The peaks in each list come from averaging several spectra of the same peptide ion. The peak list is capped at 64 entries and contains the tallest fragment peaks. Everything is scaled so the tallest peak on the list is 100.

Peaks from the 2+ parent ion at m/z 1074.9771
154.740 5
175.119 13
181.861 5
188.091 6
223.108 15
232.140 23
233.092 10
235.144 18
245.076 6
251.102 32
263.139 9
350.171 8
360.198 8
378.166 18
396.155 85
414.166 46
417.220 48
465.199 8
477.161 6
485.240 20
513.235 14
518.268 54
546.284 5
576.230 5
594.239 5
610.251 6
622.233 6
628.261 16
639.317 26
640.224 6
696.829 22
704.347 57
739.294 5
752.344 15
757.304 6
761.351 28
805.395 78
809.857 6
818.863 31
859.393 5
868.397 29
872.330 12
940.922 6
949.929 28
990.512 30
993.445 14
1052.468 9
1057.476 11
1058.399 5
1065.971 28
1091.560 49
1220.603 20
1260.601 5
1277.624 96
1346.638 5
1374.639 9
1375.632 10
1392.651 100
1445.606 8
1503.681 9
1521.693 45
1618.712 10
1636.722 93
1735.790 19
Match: YSYVDENGETK[+58.0055]TWTGQGR
Assignment confidence: very high
Formula: C92H133N25O35
Backbone bonds with an ion: 13 of 17
Protein's organism: Escherichia coli
Order not fixed by the main ion series: N7-K11
Assigned peaks: 175.119 is y1, 223.108 is a2, 232.140 is y2, 233.092 is b2-H2O, 235.144 is int(YV-CO), 245.076 is int(DE), 251.102 is b2, 263.139 is int(YV), 350.171 is int(SYV), 360.198 is y3, 378.166 is int(YVD), 396.155 is b3-H2O, 414.166 is b3, 417.220 is y4, 465.199 is int(SYVD), 485.240 is a4, 513.235 is b4, 518.268 is y5, 610.251 is b5-H2O, 628.261 is b5, 696.829 is y12 2+, 704.347 is y6, 739.294 is b6-H2O, 752.344 is y13-H2O 2+, 757.304 is b6, 761.351 is y13 2+, 805.395 is y7, 809.857 is y14-H2O 2+, 818.863 is y14 2+, 859.393 is y15-H2O 2+, 868.397 is y15 2+, 940.922 is y16-H2O 2+, 949.929 is y16 2+, 993.445 is y17 2+, 1065.971 is p-H2O 2+, 1260.601 is y11-H2O, 1374.639 is y12-H2O, 1375.632 is y12-NH3, 1392.651 is y12, 1445.606 is b12, 1503.681 is y13-H2O, 1521.693 is y13, 1618.712 is y14-H2O, 1636.722 is y14, 1735.790 is y15

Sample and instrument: The sample derives from Escherichia coli. The technique used to fragment the peptides was HCD.